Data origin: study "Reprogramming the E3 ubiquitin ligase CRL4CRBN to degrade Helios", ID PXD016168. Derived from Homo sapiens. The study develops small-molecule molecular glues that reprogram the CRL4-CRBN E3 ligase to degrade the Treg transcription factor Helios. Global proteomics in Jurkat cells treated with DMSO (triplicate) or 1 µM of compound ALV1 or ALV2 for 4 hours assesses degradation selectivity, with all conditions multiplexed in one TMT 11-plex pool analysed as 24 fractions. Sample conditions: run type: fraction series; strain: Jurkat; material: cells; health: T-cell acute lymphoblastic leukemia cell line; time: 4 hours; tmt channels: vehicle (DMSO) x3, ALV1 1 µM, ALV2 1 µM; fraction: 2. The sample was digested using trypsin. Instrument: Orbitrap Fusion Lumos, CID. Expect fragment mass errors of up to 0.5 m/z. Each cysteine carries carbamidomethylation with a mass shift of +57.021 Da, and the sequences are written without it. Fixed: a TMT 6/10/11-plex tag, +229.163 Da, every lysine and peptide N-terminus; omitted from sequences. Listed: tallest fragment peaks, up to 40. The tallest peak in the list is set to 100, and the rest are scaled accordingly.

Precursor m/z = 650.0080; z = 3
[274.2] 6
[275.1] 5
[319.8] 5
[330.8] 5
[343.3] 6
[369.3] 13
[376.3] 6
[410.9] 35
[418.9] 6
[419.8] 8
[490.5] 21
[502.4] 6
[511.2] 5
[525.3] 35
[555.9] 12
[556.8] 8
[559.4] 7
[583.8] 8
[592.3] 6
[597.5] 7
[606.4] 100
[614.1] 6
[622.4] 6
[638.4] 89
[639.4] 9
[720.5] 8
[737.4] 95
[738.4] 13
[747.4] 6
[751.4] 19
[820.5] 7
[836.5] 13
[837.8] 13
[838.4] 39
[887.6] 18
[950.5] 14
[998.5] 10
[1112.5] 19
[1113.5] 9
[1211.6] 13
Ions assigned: 274.2 y2, 525.3 y4, 638.4 y5, 319.8 y5^2, 737.4 y6, 369.3 y6^2, 836.5 y7, 418.9 y7^2, 950.5 y8, 555.9 y9^2, 343.3 b1, 751.4 b4, 376.3 b4^2, 838.4 b5, 419.8 b5^2, 998.5 b6, 1112.5 b7, 1211.6 b8, 606.4 b8^2, 887.6 b13^2, 720.5 y6-NH3, 820.5 b5-H2O, 597.5 b8-H2O^2, 622.4 a3, 639.4 y5 M+1, 738.4 y6 M+1, 1113.5 b7 M+1
Peptide candidates: {"LFCTSCNVVLNHVR": 0.99}
Modifications: only the fixed ones | Chemical formula: C81[13C]4H139N24[15N]O23S2 | Calculated monoisotopic mass: 1947.0022 Da | Precursor mass error: +0.0 ppm | Share of listed intensity explained: 81% | Cleavages seen: 10 of 13 | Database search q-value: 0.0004 | Organism: Homo sapiens | Observed mass: 1947.002 Da